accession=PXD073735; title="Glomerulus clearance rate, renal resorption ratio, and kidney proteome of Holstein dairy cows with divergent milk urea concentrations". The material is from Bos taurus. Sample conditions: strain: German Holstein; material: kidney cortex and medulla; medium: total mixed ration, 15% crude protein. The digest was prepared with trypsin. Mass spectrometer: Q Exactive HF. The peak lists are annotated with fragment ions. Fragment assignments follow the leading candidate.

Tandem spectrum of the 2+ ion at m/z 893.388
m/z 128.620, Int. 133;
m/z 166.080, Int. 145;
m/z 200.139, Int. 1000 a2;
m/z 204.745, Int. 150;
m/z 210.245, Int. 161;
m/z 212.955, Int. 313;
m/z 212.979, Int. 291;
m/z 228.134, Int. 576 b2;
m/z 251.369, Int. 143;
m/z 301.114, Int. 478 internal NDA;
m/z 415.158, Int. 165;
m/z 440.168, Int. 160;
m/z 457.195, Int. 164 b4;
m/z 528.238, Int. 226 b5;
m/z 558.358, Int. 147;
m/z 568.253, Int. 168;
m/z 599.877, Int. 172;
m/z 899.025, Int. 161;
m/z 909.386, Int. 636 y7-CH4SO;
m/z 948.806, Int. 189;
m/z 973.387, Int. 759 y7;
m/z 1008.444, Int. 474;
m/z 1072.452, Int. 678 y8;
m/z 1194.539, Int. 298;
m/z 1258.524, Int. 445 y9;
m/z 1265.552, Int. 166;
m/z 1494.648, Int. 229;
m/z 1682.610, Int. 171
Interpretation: NINDAWVC[Propionamide]TNDM[Oxidation]FR [0.90]
Mods: propionamide on C8 and oxidation on M12
Formula: C75H112N22O25S2
Calculated monoisotopic mass: 1784.7610 Da
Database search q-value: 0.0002
Source protein: Nuclear transport factor 2 (NUTF2, Q32KP9)
Residues: 107-120
Neutral mass: 1784.761 Da